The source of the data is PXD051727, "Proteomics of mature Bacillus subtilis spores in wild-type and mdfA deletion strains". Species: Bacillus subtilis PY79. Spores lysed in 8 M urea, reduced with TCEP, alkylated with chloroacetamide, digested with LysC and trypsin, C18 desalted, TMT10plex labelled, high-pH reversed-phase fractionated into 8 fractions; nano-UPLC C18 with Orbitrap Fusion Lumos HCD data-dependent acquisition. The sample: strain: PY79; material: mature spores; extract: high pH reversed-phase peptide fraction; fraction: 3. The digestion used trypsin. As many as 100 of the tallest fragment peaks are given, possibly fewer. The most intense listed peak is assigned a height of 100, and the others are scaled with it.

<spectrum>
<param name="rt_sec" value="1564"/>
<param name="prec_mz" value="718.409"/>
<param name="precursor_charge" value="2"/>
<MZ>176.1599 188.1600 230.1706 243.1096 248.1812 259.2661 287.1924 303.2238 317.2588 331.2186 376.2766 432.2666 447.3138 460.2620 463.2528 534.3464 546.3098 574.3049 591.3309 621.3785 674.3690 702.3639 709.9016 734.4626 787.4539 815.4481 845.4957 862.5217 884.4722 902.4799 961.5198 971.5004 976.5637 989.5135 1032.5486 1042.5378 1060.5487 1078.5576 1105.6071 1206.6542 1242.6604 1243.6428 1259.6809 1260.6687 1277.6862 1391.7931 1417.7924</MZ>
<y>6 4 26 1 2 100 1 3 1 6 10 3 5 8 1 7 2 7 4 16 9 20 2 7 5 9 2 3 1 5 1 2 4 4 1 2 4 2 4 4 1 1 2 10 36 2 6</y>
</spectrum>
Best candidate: (+229.16)-TENQISSAK(+229.16)
Assignment confidence: secure, 99%
Mods: a TMT 6/10/11-plex tag on the N-terminus and a TMT 6/10/11-plex tag on K9 | Elemental formula: C55[13C]8H108N14[15N]2O21 | Explained intensity: 49% | Organism: Bacillus subtilis | Measured neutral mass: 1434.803 Da | Residues whose order the peaks leave open: none
Fragment assignments:
230.1706 intact tag
303.2238 a1
331.2186 b1
376.2766 y1
432.2666 a2
447.3138 y2
460.2620 b2
534.3464 y3
546.3098 a3
574.3049 b3
621.3785 y4
674.3690 a4
702.3639 b4
709.9016 precursor-17^2
734.4626 y5
787.4539 a5
815.4481 b5
845.4957 y6-17
862.5217 y6
884.4722 b6-18
902.4799 b6
961.5198 a7
971.5004 b7-18
976.5637 y7
989.5135 b7
1032.5486 a8
1042.5378 b8-18
1060.5487 b8
1105.6071 y8